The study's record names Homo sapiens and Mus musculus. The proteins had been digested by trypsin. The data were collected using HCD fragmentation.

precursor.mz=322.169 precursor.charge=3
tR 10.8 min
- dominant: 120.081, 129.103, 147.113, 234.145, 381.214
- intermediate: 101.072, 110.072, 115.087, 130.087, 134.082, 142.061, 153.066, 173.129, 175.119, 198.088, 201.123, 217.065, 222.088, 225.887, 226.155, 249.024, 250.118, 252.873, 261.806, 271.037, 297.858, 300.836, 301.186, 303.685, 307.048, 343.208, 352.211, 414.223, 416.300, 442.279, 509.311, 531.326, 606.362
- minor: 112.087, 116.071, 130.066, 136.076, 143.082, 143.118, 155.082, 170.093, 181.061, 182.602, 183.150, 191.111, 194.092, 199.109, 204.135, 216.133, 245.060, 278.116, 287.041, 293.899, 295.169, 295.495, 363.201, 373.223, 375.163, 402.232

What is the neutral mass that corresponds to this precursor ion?
(m/z − 1.00728) × 3 = 963.485 Da.

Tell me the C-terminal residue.
It is lysine (K).

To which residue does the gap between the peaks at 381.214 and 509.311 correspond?
The spacing of 128.097 matches lysine (K), whose residue mass is 128.095.

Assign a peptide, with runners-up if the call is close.
M(ox)NPPKFSK
Assignment confidence: high, 99%
Lower-ranked matches: none

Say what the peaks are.
| m/z | ion |
|---|---|
| 120.081 | imm(F) |
| 129.103 | y1-H2O |
| 130.087 | y1-NH3 |
| 147.113 | y1 |
| 191.111 | y3 2+ |
| 198.088 | b2-CH4SO |
| 216.133 | y2-H2O |
| 234.145 | y2 |
| 245.060 | b2-NH3 |
| 295.169 | y5-NH3 2+ |
| 300.836 | precursor-CH4SO 3+ |
| 303.685 | y5 2+ |
| 343.208 | y6-H2O 2+ |
| 352.211 | y6 2+ |
| 363.201 | y3-H2O |
| 373.223 | internal PKF |
| 381.214 | y3 |
| 509.311 | y4 |
| 606.362 | y5 |